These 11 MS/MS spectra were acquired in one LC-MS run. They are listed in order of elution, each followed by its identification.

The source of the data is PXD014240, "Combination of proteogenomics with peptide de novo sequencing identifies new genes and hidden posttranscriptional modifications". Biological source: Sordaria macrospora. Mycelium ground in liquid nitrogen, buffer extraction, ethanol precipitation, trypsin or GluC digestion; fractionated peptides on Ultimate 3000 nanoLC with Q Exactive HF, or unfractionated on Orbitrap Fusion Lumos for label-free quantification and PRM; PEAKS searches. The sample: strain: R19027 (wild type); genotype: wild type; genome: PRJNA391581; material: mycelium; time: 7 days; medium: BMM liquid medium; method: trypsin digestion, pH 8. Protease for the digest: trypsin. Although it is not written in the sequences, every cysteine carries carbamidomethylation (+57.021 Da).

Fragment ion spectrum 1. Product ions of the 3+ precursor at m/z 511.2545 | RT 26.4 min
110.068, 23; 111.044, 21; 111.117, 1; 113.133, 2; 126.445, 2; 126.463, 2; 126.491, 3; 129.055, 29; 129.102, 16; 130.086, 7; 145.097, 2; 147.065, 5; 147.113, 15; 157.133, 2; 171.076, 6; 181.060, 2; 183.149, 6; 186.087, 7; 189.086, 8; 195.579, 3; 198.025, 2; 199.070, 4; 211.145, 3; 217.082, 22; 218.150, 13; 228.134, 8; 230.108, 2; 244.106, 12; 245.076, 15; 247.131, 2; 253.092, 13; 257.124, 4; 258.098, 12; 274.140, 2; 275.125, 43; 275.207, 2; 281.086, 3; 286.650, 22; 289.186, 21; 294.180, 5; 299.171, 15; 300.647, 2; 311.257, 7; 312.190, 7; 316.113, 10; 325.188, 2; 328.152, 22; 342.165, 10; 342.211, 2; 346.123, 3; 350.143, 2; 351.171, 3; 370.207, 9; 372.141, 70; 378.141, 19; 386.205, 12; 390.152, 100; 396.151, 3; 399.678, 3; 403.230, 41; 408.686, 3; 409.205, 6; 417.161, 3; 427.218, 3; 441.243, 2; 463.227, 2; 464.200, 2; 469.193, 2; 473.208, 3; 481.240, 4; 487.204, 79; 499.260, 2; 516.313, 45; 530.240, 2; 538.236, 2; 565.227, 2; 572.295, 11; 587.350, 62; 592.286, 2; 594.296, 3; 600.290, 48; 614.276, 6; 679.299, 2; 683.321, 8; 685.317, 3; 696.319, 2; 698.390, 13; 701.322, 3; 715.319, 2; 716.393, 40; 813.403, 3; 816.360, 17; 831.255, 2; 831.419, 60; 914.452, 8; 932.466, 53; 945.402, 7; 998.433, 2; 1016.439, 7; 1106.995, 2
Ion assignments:
b3 390.152
b4 487.204
b3-H2O 372.141
y6 587.350
y8 831.419
y9 932.466
b5 600.290
y5 516.313
b2 275.125
y4 403.230
y7 716.393
internal TD 217.082
y3 289.186
b7 816.360
y1-H2O 129.102
internal ALN 299.171
internal DE 245.076
y1 147.113
y2 218.150
internal HD 253.092
b4^2+ 244.106
y4-NH3 386.205
a5 572.295
internal DEA 316.113
b6-H2O^2+ 342.165
internal ALNA 370.207
b6-H2O 683.321
internal LN 228.134
y9-H2O 914.452
internal TD-CO 189.086
internal NA 186.087
y1-NH3 130.086
b8 945.402
internal PLT 312.190
b9 1016.439
internal PL-CO 183.149
y6^2+ 294.180
internal NAA 257.124
internal TD-H2O 199.070
y8-H2O 813.403
b8^2+ 473.208
internal TDEA 417.161
b7-H2O^2+ 399.678
b3^2+ 195.579
internal TDE 346.123
internal PL 211.145
b6^2+ 351.171
internal DPLT 427.218
b7^2+ 408.686
b8-H2O^2+ 464.200
b9-H2O 998.433
internal HDPL 463.227
b5^2+ 300.647
a2 247.131
b4-H2O 469.193
y3^2+ 145.097
internal HDP 350.143
Top hit: HHDPLTDEALNAAK, probability 99%
Modified residues: none; Bond coverage: 12 of 13; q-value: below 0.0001; Organism: Sordaria macrospora; Precursor neutral mass: 1530.742 Da

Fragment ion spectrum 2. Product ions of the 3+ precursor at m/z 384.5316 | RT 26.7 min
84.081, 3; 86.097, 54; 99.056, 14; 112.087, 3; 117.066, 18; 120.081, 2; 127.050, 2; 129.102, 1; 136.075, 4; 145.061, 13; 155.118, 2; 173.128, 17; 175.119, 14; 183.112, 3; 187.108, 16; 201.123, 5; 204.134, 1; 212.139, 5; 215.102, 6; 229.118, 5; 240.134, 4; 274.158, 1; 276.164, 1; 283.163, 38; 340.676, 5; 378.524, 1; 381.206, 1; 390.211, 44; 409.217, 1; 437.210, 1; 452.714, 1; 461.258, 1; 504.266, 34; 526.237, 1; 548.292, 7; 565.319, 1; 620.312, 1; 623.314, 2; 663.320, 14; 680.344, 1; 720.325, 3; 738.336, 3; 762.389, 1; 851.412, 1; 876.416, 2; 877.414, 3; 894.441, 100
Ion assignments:
y7 894.441
L/I immonium 86.097
y6^2+ 390.211
y4^2+ 283.163
y8^2+ 504.266
a2 117.066
internal SL-CO 173.128
internal DV-CO 187.108
y5-NH3 663.320
y1 175.119
b2 145.061
y4-NH3 548.292
internal DV 215.102
y5^2+ 340.676
internal SL 201.123
internal LD 229.118
b3-H2O 240.134
R-NH3 immonium 112.087
y7-NH3 877.414
internal SL-H2O 183.112
F immonium 120.081
b2-H2O 127.050
y5 680.344
y3-NH3 461.258
y6-NH3 762.389
y6-H2O^2+ 381.206
y4 565.319
y4-H2O^2+ 274.158
precursor-H2O^3+ 378.524
Top hit: GSLDVDSFRR, probability 99%
Modified residues: none; Bond coverage: 6 of 9; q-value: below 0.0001; Organism: Sordaria macrospora; Precursor neutral mass: 1150.573 Da

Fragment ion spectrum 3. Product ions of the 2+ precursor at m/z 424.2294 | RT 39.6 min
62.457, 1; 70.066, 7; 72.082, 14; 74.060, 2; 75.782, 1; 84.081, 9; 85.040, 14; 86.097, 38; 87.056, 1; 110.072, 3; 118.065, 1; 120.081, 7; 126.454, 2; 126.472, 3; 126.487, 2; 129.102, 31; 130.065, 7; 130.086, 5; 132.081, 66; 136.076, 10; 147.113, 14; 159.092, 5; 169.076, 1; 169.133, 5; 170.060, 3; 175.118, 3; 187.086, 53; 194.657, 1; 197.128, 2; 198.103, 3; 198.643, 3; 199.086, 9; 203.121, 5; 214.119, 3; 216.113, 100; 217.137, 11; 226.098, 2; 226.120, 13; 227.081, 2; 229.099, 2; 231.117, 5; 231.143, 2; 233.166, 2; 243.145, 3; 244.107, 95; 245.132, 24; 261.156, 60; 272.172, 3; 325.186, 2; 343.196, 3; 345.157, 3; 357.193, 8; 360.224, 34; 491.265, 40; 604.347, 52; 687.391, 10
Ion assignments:
a2 216.113
b2 244.107
y2 261.156
y5 604.347
y4 491.265
L/I immonium 86.097
y3 360.224
y1-H2O 129.102
internal LM 245.132
y1 147.113
V immonium 72.082
internal LM-CO 217.137
K-NH3 immonium 84.081
b3 357.193
y1-NH3 130.086
internal MV-CO 203.121
W immonium 159.092
internal MV 231.117
y2-H2O 243.145
internal VN 214.119
y3-NH3 343.196
internal MVN 345.157
b2-H2O 226.098
N immonium 87.056
Top hit: GWLMVNK, probability 99%
Modified residues: none; Bond coverage: 5 of 6; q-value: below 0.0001; Organism: Sordaria macrospora; Precursor neutral mass: 846.444 Da

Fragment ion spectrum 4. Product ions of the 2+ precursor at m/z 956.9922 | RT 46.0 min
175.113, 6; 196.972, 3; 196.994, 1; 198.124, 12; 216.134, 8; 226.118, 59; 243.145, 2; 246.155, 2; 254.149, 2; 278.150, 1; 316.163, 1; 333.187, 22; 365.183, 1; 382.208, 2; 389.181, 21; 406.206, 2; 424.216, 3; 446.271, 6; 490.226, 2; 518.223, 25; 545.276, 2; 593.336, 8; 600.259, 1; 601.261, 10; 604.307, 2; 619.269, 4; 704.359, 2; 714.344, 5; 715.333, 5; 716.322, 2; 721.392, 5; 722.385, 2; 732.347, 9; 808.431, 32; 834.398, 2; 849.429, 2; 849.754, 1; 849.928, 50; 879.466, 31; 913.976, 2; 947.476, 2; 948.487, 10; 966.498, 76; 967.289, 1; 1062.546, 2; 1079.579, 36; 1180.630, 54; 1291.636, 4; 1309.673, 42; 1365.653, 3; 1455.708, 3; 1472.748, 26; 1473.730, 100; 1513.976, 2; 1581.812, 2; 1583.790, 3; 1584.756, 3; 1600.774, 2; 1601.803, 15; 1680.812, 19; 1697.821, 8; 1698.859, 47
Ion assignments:
y9 966.498
internal PQ 226.118
y11 1180.630
y12 1309.673
y10 1079.579
y7 808.431
y8 879.466
y13 1472.748
internal PQYE 518.223
y3 333.187
internal PQY 389.181
y15-NH3 1680.812
b2-H2O 198.124
precursor-NH3^2+ 948.487
y5 593.336
b2 216.134
y4 446.271
y6 721.392
b6-H2O 715.333
internal PQYET 619.269
b4-NH3 424.216
y13-NH3 1455.708
b6-NH3 716.322
y14 1600.774
b8 947.476
y2 246.155
y15^2+ 849.429
y10-NH3 1062.546
b5 604.307
b7 834.398
y3-NH3 316.163
Top hit: SKPQYETLSASQFISAR, probability 99%
Modified residues: none; Bond coverage: 14 of 16; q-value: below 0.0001; Organism: Sordaria macrospora; Precursor neutral mass: 1911.970 Da

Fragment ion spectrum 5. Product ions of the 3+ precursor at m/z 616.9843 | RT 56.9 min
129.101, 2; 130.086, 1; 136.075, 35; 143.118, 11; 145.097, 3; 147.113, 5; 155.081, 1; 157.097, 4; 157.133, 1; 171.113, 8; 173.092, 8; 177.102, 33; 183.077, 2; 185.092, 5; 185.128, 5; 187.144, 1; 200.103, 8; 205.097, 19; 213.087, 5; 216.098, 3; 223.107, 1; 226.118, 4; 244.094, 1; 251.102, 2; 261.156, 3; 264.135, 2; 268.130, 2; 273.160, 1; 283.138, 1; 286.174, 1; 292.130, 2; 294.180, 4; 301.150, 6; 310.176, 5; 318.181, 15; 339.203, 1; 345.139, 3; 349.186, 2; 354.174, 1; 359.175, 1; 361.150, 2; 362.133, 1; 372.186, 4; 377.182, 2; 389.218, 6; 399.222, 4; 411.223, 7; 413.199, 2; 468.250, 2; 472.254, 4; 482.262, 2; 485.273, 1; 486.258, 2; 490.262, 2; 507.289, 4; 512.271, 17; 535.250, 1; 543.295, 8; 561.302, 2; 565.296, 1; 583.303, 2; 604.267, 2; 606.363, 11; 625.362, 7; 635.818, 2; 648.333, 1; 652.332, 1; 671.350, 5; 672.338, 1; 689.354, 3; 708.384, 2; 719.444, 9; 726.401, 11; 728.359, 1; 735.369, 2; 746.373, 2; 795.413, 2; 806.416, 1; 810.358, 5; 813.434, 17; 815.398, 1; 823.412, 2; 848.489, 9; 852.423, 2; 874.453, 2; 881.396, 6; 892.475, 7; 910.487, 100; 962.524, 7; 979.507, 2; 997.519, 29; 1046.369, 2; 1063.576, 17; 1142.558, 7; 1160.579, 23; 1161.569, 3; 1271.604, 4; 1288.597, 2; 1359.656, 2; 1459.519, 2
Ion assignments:
y8 910.487
Y immonium 136.075
a2 177.102
y9 997.519
y10 1160.579
b2 205.097
y7 813.434
y4 512.271
b3 318.181
y6 726.401
internal AQ 200.103
internal AT 173.092
b6-H2O 543.295
y3 411.223
y8-H2O 892.475
internal TAQ 301.150
b4 389.218
y1 147.113
b7-H2O 671.350
internal SP 185.092
y2 310.176
internal IA 185.128
internal SP-CO 157.097
internal ATAQ 372.186
internal PSTI 399.222
y11-NH3 1271.604
b5-H2O 472.254
b7 689.354
internal AT-CO 145.097
b5 490.262
y1-H2O 129.101
b6 561.302
internal QY-CO 264.135
b8 852.423
internal QY 292.130
internal YS 251.102
y9-H2O 979.507
y11-H2O^2+ 635.818
internal AT-H2O 155.081
internal YS-CO 223.107
b7-NH3 672.338
internal IA-CO 157.133
y1-NH3 130.086
internal IAT 286.174
internal TAQ-H2O 283.138
Top hit: GFIATAQYSPSTITTYK, probability 99%
Modified residues: none; Bond coverage: 14 of 16; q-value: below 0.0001; Organism: Sordaria macrospora; Precursor neutral mass: 1847.931 Da

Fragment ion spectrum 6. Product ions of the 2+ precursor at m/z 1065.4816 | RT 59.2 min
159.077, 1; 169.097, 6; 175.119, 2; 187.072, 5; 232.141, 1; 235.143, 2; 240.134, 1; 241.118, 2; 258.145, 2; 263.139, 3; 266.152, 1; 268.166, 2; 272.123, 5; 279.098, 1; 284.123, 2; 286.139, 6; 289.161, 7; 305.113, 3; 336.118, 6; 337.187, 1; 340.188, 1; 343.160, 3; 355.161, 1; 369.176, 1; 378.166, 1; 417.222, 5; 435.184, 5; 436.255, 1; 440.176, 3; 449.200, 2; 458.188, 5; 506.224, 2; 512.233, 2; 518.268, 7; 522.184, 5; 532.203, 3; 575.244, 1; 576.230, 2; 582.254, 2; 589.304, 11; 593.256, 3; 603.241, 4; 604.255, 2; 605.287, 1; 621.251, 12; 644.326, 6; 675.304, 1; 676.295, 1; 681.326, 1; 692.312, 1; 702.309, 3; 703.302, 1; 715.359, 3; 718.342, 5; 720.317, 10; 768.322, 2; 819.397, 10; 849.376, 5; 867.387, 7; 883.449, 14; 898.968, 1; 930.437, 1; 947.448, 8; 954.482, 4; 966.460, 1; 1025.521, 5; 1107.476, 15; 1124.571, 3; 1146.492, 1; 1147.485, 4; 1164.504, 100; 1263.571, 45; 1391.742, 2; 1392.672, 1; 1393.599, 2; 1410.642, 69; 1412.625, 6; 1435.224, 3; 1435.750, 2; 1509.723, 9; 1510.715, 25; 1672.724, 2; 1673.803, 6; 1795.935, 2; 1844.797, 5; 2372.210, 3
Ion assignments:
y11 1164.504
y13 1410.642
y12 1263.571
y10 1107.476
b6 621.251
y6 589.304
y8 819.397
b7 720.317
y14 1509.723
y9 947.448
y3 289.161
y5 518.268
b8 867.387
b3 286.139
internal GDY 336.118
b13 1412.625
b5 458.188
internal VGD 272.123
y17 1844.797
b2 187.072
y7 718.342
internal VGDY 435.184
y4 417.222
b8-H2O 849.376
y11-NH3 1147.485
b6-H2O 603.241
a6 593.256
b5-H2O 440.176
b4 343.160
b7-H2O 702.309
internal YV 263.139
y1 175.119
y13-NH3 1393.599
internal YV-CO 235.143
a3 258.145
y11-H2O 1146.492
y2 232.141
a2 159.077
internal DYV 378.166
y9-NH3 930.437
internal DY 279.098
b9 966.460
Top hit: DAVGDYVFVGCQTEATQGGR, probability 99%
Modified residues: only the fixed ones; Bond coverage: 18 of 19; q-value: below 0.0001; Organism: Sordaria macrospora; Precursor neutral mass: 2128.949 Da

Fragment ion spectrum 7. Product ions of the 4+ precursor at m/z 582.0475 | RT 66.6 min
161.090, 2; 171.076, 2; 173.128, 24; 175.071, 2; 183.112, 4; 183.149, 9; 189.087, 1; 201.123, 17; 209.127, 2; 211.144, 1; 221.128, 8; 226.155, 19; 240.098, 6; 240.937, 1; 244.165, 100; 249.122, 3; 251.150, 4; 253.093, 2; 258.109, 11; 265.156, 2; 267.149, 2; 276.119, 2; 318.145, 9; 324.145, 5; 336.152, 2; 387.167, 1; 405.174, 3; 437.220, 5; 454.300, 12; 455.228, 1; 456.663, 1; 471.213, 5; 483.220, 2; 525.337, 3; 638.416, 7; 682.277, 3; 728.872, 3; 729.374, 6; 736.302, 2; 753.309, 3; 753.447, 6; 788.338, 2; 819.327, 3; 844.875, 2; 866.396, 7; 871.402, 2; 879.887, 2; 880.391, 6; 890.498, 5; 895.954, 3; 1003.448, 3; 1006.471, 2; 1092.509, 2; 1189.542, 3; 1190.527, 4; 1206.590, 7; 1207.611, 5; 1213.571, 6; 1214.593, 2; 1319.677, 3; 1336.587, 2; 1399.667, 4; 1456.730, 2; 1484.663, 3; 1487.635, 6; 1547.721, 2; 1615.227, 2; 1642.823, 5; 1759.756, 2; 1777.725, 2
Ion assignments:
y2 244.165
a2 173.128
y2-H2O 226.155
b2 201.123
y4 454.300
internal SST-H2O 258.109
internal PI-CO 183.149
internal STF-H2O 318.145
internal TF-CO 221.128
y11 1206.590
y6 638.416
y7 753.447
internal FWH 471.213
y14 1642.823
internal WH 324.145
y8 890.498
internal HL 251.150
b2-H2O 183.112
y5 525.337
internal TF 249.122
y12 1319.677
y13^2+ 728.872
internal SST 276.119
internal SS 175.071
internal STF 336.152
internal ST-H2O 171.076
y13 1456.730
b8 1006.471
internal STFF 483.220
internal ST-CO 161.090
internal DH 253.093
internal ST 189.087
internal PI 211.144
Top hit: ISSTFFWHLNSDHDLAPIPK, probability 99%
Modified residues: none; Bond coverage: 11 of 19; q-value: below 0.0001; Organism: Sordaria macrospora; Precursor neutral mass: 2324.161 Da

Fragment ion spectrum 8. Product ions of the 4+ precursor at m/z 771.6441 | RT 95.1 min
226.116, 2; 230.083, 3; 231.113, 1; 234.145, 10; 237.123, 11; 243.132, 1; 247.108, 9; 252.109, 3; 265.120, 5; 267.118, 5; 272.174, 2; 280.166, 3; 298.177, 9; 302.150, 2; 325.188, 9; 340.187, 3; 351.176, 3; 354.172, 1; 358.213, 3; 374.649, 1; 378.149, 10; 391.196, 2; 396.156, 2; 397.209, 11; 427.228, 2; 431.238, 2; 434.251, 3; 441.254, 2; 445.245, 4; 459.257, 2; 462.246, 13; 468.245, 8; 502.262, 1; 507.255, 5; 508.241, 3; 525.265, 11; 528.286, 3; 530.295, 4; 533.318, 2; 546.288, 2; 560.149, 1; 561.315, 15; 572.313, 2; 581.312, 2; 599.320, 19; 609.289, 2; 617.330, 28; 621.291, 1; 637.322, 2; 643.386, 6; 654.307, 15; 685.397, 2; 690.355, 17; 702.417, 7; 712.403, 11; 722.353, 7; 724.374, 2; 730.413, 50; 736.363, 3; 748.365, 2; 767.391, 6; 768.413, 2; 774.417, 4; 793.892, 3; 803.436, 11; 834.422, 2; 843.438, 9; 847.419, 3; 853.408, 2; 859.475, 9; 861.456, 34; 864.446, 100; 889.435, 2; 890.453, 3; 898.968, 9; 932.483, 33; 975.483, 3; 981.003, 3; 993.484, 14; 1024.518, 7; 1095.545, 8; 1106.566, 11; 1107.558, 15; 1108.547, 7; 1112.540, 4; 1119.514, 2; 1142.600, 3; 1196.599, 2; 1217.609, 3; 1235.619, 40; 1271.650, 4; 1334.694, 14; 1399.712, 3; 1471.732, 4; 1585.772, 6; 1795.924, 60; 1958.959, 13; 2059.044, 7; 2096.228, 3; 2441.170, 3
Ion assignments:
y7 864.446
y15 1795.924
b7 730.413
y10 1235.619
b8 861.456
b6 617.330
y15^3+ 599.320
internal PINHVE 690.355
y5 654.307
b10-H2O 1107.558
internal PINHV 561.315
y8 993.484
y11 1334.694
y16 1958.959
internal PINH 462.246
internal YT-CO 237.123
b7-H2O 712.403
y9 1106.566
y3 397.209
y4 525.265
internal MYT-H2O 378.149
y2 234.145
internal YT-H2O 247.108
internal PIN 325.188
b3 298.177
b8-H2O 843.438
internal PLEQ 468.245
a7 702.417
b9 1024.518
y13 1585.772
y6 767.391
internal YT 265.120
y4-H2O 507.255
b22-NH3^2+ 1271.650
internal PLFTA 530.295
y12 1471.732
b4 445.245
y10-H2O 1217.609
internal NH 252.109
internal LEP 340.187
y12^2+ 736.363
b5-H2O 528.286
y7-NH3 847.419
internal NHV 351.176
b3-H2O 280.166
internal PLF 358.213
y4-NH3 508.241
y8-H2O 975.483
internal PLFT 459.257
internal MYT 396.156
b5 546.288
b4-H2O 427.228
internal EL 243.132
Top hit: SPLFTAIMYTYPINHVELEPLEQYSK, probability 99%
Modified residues: none; Bond coverage: 21 of 25; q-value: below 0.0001; Organism: Sordaria macrospora; Precursor neutral mass: 3082.547 Da

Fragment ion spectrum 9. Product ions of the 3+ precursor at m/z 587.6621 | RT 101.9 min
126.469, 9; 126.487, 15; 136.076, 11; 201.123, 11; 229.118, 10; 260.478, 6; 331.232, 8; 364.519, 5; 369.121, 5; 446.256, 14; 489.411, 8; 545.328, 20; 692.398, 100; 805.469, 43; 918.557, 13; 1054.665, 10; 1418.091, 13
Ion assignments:
y6 692.398
y7 805.469
y5 545.328
y4 446.256
y8 918.557
a2 201.123
b2 229.118
y3 331.232
Top hit: VEEVGETVLLFVDLAK, probability 90%
Modified residues: none; Bond coverage: 7 of 15; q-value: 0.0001; Organism: Sordaria macrospora; Precursor neutral mass: 1759.964 Da

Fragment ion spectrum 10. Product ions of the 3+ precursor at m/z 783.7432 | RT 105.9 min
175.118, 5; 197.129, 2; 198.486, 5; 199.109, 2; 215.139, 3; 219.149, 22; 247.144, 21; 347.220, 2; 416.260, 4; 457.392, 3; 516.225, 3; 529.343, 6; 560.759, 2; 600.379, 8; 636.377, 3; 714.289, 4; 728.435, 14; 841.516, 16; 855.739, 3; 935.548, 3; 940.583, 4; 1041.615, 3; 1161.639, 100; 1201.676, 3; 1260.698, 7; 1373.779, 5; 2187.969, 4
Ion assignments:
y7 841.516
y6 728.435
y5 600.379
y4 529.343
y1 175.118
y3 416.260
y8 940.583
y9 1041.615
y10 1201.676
b2 215.139
b2-H2O 197.129
Top hit: ITLEDM(ox)QTSLCTVLQAIIQR, probability 90%
Modified residues: oxidation on M6; Bond coverage: 10 of 19; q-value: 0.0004; Organism: Sordaria macrospora; Precursor neutral mass: 2348.208 Da

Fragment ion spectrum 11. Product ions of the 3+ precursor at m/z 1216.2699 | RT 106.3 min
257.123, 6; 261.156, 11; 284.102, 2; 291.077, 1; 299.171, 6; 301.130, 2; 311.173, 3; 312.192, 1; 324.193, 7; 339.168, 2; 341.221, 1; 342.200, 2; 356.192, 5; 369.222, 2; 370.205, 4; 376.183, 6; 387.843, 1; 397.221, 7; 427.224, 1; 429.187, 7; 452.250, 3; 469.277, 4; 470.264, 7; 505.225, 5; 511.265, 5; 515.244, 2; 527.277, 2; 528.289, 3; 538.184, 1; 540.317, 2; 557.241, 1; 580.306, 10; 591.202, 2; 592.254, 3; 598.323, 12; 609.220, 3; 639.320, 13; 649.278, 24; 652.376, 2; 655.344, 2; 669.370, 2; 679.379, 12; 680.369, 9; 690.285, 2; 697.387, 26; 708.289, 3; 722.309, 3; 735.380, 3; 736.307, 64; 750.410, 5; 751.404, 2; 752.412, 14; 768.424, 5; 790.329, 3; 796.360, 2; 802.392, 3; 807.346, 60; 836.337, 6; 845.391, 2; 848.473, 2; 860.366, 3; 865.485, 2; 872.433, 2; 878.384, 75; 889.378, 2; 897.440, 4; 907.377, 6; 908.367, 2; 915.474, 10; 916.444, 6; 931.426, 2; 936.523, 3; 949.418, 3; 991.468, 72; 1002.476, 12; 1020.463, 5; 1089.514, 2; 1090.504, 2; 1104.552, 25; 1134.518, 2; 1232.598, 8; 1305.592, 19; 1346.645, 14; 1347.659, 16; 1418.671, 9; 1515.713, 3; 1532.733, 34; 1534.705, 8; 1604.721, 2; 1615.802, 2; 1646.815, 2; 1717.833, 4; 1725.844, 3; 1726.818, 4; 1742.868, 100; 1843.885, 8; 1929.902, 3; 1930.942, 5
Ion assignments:
y16 1742.868
y9 878.384
y10 991.468
y7 736.307
y8 807.346
y14 1532.733
b6 697.387
y11 1104.552
y6 649.278
b12 1305.592
y13 isotope 1347.659
internal PIWNQI 752.412
y13 1346.645
internal PIWNQ 639.320
b5 598.323
b6-H2O 679.379
b9 1002.476
y2 261.156
b8 915.474
b5-H2O 580.306
b13 1418.671
b6-NH3 680.369
y12 1232.598
y17 1843.885
internal WNQ 429.187
b3-H2O 324.193
internal PIW 397.221
b4 470.264
y3 376.183
internal QVA 299.171
internal QQ 257.123
internal PIWN 511.265
y4 505.225
y18 1930.942
internal QQV 356.192
b7-H2O 750.410
b7 768.424
internal VLQQ 469.277
internal LQQ 370.205
b8-H2O 897.440
y16-NH3 1725.844
b4-H2O 452.250
y5 592.254
y8-NH3 790.329
y9-H2O 860.366
y14-NH3 1515.713
internal WN 301.130
b3 342.200
b10 1089.514
b7-NH3 751.404
internal VLQ 341.221
internal TPI 312.192
Top hit: EVLQQVAM(ox)SSTDLGQLSTPIWNQILAASGSEDNK, probability 99%
Modified residues: oxidation on M8; Bond coverage: 26 of 33; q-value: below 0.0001; Organism: Sordaria macrospora; Precursor neutral mass: 3645.788 Da